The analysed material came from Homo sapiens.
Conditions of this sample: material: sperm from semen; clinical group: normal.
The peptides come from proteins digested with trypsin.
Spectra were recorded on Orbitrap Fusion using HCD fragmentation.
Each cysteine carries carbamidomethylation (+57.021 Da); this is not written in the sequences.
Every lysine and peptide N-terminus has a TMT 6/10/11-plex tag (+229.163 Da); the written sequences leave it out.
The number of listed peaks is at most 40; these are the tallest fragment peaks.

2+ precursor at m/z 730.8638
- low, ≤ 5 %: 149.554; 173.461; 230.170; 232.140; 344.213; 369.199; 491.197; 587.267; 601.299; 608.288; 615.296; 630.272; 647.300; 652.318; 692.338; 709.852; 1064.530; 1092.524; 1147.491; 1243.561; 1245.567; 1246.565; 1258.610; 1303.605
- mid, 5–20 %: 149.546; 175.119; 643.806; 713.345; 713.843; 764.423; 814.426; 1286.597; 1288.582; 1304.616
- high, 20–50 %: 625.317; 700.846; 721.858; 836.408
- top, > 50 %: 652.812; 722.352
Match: NLNQDQQHGR plus a sodium ion in place of a proton (+21.982 Da), site not determined
Confidence: very likely
Protein match: Semenogelin-1 (SEMG1, P04279)
Location: 272-281
Organism: Homo sapiens
Precursor neutral mass: 1459.713 Da
Ion assignments: 175.119 is y1, 232.140 is y2, 369.199 is y3, 625.317 is y5, 344.213 is b1, 836.408 is b5, 1092.524 is b7, 615.296 is b8^2, 1286.597 is b9, 643.806 is b9^2, 608.288 is y5-NH3, 1064.530 is a7, 1258.610 is a9, 721.858 is parent-H2O^2, 722.352 is parent-NH3^2, 230.170 is whole tag